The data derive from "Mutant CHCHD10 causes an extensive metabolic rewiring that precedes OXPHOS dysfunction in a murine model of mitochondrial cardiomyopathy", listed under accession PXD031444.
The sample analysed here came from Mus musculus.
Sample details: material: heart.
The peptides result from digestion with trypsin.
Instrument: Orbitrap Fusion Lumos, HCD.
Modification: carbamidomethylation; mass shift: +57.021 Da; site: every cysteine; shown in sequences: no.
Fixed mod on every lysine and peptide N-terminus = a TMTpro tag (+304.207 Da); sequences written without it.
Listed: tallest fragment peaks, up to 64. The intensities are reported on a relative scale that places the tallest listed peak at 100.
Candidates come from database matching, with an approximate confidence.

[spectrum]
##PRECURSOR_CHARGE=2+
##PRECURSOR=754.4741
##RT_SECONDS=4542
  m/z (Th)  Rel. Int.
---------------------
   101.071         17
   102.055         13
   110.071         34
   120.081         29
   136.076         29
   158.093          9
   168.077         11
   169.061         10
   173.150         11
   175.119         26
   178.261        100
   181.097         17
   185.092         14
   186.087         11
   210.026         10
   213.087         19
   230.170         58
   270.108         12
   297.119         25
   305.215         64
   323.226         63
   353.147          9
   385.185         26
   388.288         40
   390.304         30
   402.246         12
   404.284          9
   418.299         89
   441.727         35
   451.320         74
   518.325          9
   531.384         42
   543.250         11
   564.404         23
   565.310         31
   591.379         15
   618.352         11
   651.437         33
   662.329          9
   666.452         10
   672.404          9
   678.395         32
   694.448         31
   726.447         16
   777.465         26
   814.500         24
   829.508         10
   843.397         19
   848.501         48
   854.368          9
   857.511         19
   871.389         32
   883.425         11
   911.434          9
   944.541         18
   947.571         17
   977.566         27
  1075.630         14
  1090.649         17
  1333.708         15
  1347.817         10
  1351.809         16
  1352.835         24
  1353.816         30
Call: IIYYSLK
Probability correct: 50%
Runners-up: IYIYSLK [25%]
Precursor neutral mass: 1506.934 Da
Matched peaks for the first candidate: Y immonium 136.08; cleaved tag 305.22; a1 390.30; b1 418.30; y1 451.32; b2 531.38; y2 564.40; y3 651.44; a3 666.45; b3 694.45; y4 814.50; b4 857.51; b5 944.54; y5 977.57; y6 1090.65